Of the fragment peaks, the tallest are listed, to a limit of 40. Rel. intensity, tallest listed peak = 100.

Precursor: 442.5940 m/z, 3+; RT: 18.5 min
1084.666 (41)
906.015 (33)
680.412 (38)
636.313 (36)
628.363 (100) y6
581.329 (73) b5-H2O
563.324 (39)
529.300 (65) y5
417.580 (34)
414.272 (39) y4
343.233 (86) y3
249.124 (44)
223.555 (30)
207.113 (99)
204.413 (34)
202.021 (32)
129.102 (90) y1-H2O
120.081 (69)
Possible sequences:
1. EIDKIVVDAPVK, probability 90%
Modified residues: none | Mass error: -0.0 ppm | Share of listed intensity explained: 46% | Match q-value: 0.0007 | From protein: DUF1667 domain-containing protein (CPZ25_007865, A0A4V1GLW9) | Position in protein: 83-94 | Protein's organism: Eubacterium maltosivorans | Residues whose order the peaks leave open: E1-V6, P10-K12

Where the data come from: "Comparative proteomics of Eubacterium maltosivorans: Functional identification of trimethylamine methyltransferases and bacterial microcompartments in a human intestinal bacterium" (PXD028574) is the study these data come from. Sample origin: Eubacterium maltosivorans. Conditions of this sample: material: cells; medium: basal medium with 2.5 g/L peptone and 2.5 g/L yeast extract; treatment: carnitine; dose: 20 mM; time: late exponential phase. Protein cleavage by trypsin. Measured on Orbitrap Exploris 480 (HCD).